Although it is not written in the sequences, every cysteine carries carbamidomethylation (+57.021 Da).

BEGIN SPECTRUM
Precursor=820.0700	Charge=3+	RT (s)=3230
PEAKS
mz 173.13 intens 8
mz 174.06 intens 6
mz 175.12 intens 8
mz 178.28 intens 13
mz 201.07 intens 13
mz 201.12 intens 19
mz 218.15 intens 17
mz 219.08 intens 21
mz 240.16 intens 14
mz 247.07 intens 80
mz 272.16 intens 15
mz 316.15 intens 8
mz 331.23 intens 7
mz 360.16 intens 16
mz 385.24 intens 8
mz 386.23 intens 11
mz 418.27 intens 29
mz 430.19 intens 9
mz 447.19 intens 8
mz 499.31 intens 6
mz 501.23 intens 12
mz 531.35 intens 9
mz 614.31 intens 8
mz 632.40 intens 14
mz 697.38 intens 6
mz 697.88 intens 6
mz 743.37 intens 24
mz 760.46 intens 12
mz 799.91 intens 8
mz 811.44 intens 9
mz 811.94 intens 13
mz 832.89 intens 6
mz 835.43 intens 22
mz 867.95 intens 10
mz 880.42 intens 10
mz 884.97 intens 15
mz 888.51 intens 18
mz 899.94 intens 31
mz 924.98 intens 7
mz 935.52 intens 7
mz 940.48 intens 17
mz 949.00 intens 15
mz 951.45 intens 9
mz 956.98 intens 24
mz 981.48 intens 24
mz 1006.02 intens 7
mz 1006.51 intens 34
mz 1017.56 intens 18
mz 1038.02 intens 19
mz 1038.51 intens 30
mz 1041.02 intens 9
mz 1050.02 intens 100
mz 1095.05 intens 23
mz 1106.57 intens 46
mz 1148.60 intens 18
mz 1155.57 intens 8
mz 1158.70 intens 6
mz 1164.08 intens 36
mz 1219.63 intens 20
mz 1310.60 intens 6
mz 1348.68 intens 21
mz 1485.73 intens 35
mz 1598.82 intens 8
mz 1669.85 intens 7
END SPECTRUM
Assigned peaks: 201.12 is y2-NH3, 218.15 is y2, 219.08 is a2, 247.07 is b2, 272.16 is int. SIA, 316.15 is int. DIS, 331.23 is y3, 360.16 is b3, 385.24 is int. ISIA, 418.27 is y4, 430.19 is int. SDQV, 447.19 is b4, 531.35 is y5, 632.40 is y6, 743.37 is y13(2+), 760.46 is y7, 799.91 is y14(2+), 835.43 is y15(2+), 884.97 is y16(2+), 888.51 is y8, 940.48 is y17-NH3(2+), 949.00 is y17(2+), 1006.51 is y18(2+), 1017.56 is y9, 1041.02 is y19-H2O(2+), 1050.02 is y19(2+), 1106.57 is y20(2+), 1148.60 is y10, 1155.57 is y21-NH3(2+), 1164.08 is y21(2+), 1219.63 is y11, 1310.60 is b12, 1348.68 is y12, 1485.73 is y13, 1598.82 is y14, 1669.85 is y15
Putative peptide: MDISDQVAIHEAMEQQTISIAK (almost certain, 99%)
Chemical formula: C103H172N28O37S2
Theoretical neutral mass: 2457.1880 Da
Mass error: +0.1 ppm
Explained intensity: 69%
Species: Saccharomyces cerevisiae
Observed mass: 2457.188 Da

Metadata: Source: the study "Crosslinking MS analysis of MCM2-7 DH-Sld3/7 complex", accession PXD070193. The sample originates from Saccharomyces cerevisiae. Crosslinking mass spectrometry was used to check the 3D organisation of the phosphorylated MCM2-7 double hexamer bound to Sld3-Sld7, especially the flexible Sld3/7 regions, in support of cryo-EM models. A single BS3-crosslinked preparation was digested and fractionated by size exclusion chromatography, and each fraction was analysed by LC-MS/MS, with some fractions injected twice. Conditions of this sample: run type: fraction series; material: purified MCM2-7 double hexamer-Sld3/Sld7 protein complex; treatment: BS3 crosslinking; dose: 5 mM BS3; extract: tryptic peptides, size exclusion enriched crosslinked peptides; fraction: SEC fraction 7. Cleavage enzyme: trypsin. These spectra were measured on Orbitrap Fusion Lumos.